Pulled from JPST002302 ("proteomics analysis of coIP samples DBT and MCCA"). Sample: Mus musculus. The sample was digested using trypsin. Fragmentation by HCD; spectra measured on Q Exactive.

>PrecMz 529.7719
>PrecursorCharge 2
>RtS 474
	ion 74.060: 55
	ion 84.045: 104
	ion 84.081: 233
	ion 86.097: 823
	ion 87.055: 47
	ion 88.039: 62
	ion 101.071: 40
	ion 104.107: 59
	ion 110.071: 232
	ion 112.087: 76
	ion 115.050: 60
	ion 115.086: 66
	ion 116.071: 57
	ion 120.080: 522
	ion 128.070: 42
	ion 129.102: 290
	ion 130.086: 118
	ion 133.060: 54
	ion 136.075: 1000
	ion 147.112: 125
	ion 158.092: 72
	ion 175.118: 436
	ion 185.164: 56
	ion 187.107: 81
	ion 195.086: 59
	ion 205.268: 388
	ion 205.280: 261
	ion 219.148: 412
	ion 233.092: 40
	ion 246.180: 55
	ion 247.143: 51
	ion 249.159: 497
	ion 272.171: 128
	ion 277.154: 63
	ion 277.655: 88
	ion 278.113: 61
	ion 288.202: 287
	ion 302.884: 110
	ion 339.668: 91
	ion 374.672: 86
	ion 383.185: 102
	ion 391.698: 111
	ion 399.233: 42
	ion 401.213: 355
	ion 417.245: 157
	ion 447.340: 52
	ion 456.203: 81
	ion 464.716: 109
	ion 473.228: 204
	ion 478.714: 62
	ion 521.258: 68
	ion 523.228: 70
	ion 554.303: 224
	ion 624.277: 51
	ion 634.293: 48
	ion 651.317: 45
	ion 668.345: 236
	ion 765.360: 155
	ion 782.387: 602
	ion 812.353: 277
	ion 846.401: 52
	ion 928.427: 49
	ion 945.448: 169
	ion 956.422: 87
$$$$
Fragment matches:
175.118,y1+
288.202,y2+
417.245,y3+
554.303,y4+
277.655,y4++
668.345,y5+
782.387,y6+
391.698,y6++
945.448,y7+
473.228,y7++
277.154,b2+
158.092,y1-NH3+
399.233,y3-H2O+
651.317,y5-NH3+
765.360,y6-NH3+
383.185,y6-NH3++
928.427,y7-NH3+
464.716,y7-NH3++
249.159,a2+
521.258,precursor-NH3++
278.113,YN internal
84.045,immonium E-H2O
86.097,immonium L/I
87.055,immonium N
110.071,immonium H
112.087,immonium R-NH3
136.075,immonium Y
Call: LYNNHEIR (99%)
Monoisotopic mass: 1057.5305 Da; Precursor mass error: -1.2 ppm; Intensity explained: 56%; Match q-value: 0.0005; Protein: Heterogeneous nuclear ribonucleoprotein Q (Syncrip, Q7TMK9); Residues: 222-229; Taxon: Mus musculus; Precursor neutral mass: 1057.529 Da